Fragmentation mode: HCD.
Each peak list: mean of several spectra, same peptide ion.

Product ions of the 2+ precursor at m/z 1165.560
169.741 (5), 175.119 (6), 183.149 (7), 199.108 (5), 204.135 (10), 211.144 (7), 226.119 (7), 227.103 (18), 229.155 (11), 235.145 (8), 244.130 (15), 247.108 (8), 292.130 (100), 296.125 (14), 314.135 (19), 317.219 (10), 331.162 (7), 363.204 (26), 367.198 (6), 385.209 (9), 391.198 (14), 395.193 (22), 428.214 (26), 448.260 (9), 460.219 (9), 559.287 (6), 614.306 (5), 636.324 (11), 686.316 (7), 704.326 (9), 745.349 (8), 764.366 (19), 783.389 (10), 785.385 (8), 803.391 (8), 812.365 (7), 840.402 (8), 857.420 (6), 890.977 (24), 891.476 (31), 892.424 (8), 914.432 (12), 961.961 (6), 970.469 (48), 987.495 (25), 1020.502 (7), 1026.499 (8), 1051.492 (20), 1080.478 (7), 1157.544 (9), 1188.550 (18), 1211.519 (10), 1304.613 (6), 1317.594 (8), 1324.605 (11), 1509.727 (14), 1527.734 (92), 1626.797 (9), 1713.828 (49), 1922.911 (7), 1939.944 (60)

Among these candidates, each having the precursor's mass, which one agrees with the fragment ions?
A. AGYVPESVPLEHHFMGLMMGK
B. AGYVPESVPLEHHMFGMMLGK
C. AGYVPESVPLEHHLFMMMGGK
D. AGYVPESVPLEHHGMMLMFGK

Candidate B. Matches among the b and y ions: 17 for A, 20 for B, 16 for C and 16 for D.

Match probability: 99%
Peak labels:
  183.149 int. PL-CO
  199.108 int. PE-CO
  204.135 y2
  211.144 int. PL
  227.103 int. PE
  292.130 b3
  296.125 int. PES-H2O
  314.135 int. PES
  317.219 y3
  363.204 a4
  391.198 b4
  448.260 y4
  614.306 int. PLEHH
  636.324 y6
  686.316 b7-H2O
  704.326 b7
  745.349 int. PLEHHM
  764.366 y13 2+
  783.389 y7
  785.385 b8-H2O
  803.391 b8
  857.420 y15 2+
  914.432 y8
  961.961 y17-NH3 2+
  970.469 y17 2+
  1051.492 y9
  1188.550 y10
  1317.594 y11
  1509.727 y13-H2O
  1527.734 y13
  1626.797 y14
  1713.828 y15
  1922.911 y17-NH3
  1939.944 y17